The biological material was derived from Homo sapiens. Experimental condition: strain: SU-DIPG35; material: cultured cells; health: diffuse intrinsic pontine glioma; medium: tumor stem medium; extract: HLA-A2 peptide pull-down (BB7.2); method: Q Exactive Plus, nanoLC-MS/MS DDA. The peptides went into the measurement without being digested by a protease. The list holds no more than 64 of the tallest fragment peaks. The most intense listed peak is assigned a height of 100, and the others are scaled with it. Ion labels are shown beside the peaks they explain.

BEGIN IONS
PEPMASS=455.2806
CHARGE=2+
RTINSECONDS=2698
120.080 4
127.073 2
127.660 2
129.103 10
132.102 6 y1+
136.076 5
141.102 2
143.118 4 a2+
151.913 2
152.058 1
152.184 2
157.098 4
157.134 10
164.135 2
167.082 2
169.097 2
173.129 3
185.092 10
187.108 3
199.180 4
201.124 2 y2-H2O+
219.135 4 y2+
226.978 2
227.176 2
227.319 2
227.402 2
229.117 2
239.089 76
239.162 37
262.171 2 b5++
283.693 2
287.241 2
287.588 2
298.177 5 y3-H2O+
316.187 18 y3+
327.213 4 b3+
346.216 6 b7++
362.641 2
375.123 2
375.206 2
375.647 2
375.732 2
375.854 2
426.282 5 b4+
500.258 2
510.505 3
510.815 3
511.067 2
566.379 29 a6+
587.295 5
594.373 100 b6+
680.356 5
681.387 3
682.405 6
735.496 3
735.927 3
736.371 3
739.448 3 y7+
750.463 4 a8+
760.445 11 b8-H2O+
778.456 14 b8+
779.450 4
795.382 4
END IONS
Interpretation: AVRVPAPSI
Confidence: 99%
Competing matches: n/a
PTMs: none; Chemical formula: C41H72N12O11; Monoisotopic mass: 908.5444 Da; Mass error: +2.5 ppm; Intensity explained: 46%; Bond coverage: 7 of 8; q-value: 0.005; Source protein: Replication factor C subunit 3 (RFC3, P40938); Location: 181-189; Neutral mass: 908.547 Da; Order taken from the database: A1-V2